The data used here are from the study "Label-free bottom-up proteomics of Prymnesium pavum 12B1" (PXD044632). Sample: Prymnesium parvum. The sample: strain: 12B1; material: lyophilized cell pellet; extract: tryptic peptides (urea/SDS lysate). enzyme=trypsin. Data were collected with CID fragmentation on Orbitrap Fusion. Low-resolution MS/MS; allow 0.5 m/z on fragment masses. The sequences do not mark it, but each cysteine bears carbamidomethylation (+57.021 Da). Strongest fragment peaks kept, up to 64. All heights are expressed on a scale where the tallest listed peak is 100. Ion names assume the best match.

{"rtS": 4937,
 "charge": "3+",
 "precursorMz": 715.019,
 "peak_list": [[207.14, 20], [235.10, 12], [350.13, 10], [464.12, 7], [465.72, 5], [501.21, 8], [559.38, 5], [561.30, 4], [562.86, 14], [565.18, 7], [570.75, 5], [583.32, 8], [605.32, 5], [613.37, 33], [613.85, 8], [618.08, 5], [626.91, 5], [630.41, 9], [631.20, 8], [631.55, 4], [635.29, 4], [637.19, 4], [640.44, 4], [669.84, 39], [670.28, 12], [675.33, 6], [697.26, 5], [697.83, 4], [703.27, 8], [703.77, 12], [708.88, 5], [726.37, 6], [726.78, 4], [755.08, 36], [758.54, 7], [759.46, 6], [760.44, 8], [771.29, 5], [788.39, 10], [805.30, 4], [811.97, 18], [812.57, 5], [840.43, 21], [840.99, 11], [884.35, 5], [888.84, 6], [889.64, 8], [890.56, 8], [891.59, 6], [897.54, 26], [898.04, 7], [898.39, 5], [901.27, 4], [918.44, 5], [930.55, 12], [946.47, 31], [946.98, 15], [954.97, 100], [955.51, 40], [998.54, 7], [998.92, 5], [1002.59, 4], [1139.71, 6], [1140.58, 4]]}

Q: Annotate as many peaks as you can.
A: {"207.14": "a2", "235.10": "b2", "350.13": "b3", "464.12": "b4", "562.86": "y10++", "605.32": "y5", "613.37": "y11++", "635.29": "b6", "669.84": "y12++", "726.37": "y13++", "755.08": "y14++", "788.39": "b8-NH3", "805.30": "b8", "811.97": "y15++", "840.43": "y16++", "897.54": "y17++", "918.44": "b9", "930.55": "y8", "946.47": "y18-NH3++ or y18-H2O++", "954.97": "y18++"}

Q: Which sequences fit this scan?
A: SFDNGNGIITGHPVEPLYGR 99%